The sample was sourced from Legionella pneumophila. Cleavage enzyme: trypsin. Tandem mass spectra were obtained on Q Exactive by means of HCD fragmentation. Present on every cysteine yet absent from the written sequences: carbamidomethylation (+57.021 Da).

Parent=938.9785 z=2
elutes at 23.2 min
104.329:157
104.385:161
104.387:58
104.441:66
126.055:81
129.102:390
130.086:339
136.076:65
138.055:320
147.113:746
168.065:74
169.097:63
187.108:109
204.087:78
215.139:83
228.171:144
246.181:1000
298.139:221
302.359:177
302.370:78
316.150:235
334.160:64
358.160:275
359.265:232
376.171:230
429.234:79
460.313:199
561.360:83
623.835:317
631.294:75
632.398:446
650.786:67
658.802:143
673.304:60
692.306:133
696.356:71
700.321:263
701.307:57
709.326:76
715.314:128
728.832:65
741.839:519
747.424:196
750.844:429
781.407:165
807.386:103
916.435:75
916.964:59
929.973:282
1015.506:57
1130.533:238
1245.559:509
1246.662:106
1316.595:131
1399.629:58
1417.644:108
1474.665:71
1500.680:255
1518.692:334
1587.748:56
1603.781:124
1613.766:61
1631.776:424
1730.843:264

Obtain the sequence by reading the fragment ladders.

For precursor m/z 938.9785 and charge 2+: neutral mass 1875.942 Da.

y ladder as read from the C-terminus, with water plus a proton (19.018) as the base:
y1 147.113: +128.095 = K
y2 246.181: +99.068 = V
y3 359.265: +113.084 = L/I
y4 460.313: +101.048 = T
y5 561.360: +101.047 = T
y6 632.398: +71.038 = A
y7 747.424: +115.026 = D
y? 1246.662: +499.238 = a gap, left open
Mass difference, last y ion to MH+: 630.29 = a gap, left open

b series from the N-terminal end, starting value H+ (1.007):
b2 187.108: +186.101 = a gap (could be S + V, in either order)
b3 316.150: +129.042 = E
b4 429.234: +113.084 = L/I
b6 631.294: +202.060 = a gap (could be A + M, or D + S, in either order)
b8 916.435: +285.141 = a gap (could be E + R, or V + W, in either order)
b9 1015.506: +99.071 = V
b10 1130.533: +115.027 = D
b11 1245.559: +115.026 = D
b12 1316.595: +71.036 = A
b13 1417.644: +101.049 = T
b14 1518.692: +101.048 = T
b15 1631.776: +113.084 = L/I
b16 1730.843: +99.067 = V
Interval from the last b ion to the full peptide (MH+ less H2O): 128.10 = K

Result: [186.101 Da]EL[202.060 Da][285.141 Da]VDDATTLVK, incomplete where a mass is shown. Each L may be isoleucine.

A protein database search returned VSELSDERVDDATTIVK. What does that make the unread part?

186.101: VS, 186.100 by calculation
202.060: SD, 202.059 by calculation
285.141: ER, 285.144 by calculation
The peptide's calculated mass is 1875.943 Da.

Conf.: 99%
Annotated peaks:
129.102 y1-H2O
130.086 y1-NH3
147.113 y1
169.097 b2-H2O
187.108 b2
215.139 internal TI
228.171 y2-H2O
246.181 y2
298.139 b3-H2O
316.150 b3
359.265 y3
429.234 b4
460.313 y4
561.360 y5
623.835 y11++
631.294 b6
632.398 y6
658.802 b12++
700.321 b13-H2O++
709.326 b13++
747.424 y7
750.844 b14-H2O++
781.407 y14++
807.386 b15-H2O++
916.435 b8
929.973 precursor-H2O++
1015.506 b9
1130.533 b10
1245.559 b11
1246.662 y11
1316.595 b12
1399.629 b13-H2O
1417.644 b13
1500.680 b14-H2O
1518.692 b14
1603.781 a15
1613.766 b15-H2O
1631.776 b15
1730.843 b16